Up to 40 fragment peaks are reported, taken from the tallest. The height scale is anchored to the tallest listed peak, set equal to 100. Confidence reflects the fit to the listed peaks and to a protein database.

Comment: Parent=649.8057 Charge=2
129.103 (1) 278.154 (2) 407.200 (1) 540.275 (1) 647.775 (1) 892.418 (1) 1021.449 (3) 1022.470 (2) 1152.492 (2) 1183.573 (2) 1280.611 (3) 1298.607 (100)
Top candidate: DRESKFEEMK (confidence 0.90)
Chemical formula: C54H87N15O20S; Precursor error: -0.3 ppm; Matched intensity: 94%; Bond coverage: 4 of 9; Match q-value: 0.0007; Measured neutral mass: 1297.597 Da; Order taken from the database: R2-E7
Matched peaks:
129.103	y1-H2O
278.154	y2
407.200	y3
892.418	b7
1021.449	b8
1152.492	b9
1183.573	y9
1298.607	precursor

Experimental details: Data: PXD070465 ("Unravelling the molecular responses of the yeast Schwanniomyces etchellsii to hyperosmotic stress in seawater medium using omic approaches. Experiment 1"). Sample details: organism: Schwanniomyces etchellsii; strain: CECT 11406; material: yeast cells. Cleaved with trypsin. Acquisition was done on TripleTOF 6600+.